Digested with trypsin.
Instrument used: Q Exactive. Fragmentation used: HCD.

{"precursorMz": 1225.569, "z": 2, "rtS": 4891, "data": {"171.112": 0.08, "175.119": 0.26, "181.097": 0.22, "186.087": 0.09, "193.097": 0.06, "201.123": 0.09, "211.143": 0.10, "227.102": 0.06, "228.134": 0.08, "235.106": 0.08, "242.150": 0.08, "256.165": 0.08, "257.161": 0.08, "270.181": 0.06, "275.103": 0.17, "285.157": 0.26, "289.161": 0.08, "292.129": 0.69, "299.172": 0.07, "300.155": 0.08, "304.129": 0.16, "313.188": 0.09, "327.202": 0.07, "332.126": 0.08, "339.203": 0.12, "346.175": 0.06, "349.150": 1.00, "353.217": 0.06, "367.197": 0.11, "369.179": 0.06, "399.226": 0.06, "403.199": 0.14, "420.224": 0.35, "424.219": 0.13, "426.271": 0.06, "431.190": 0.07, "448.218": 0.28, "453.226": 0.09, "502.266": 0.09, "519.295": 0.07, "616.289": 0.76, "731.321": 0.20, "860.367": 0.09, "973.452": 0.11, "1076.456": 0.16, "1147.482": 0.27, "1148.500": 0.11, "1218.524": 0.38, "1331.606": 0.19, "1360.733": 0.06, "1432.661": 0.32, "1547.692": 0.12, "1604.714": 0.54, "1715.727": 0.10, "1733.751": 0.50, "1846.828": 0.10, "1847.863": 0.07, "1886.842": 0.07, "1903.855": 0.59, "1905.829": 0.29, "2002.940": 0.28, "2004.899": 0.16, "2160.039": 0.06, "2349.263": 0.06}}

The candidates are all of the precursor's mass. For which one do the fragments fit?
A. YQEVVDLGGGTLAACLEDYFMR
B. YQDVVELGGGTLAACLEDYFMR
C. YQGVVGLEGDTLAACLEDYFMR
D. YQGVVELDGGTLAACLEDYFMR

C

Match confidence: 99%
Assignments:
171.112	int. GL
175.119	y1
186.087	int. QG
256.165	int. GVV
270.181	int. VGL
275.103	b2-17
285.157	int. QGV
292.129	b2
300.155	int. GLE
313.188	int. GVVG
332.126	b3-17
349.150	b3
399.226	int. VGLE
420.224	a4
431.190	b4-17
448.218	b4
453.226	y3
616.289	y4
731.321	y5
860.367	y6
973.452	y7
1076.456	y8
1147.482	y9
1218.524	y10
1331.606	y11
1432.661	y12
1547.692	y13
1604.714	y14
1715.727	y15-18
1733.751	y15
1846.828	y16
1886.842	y17-17
1903.855	y17
2002.940	y18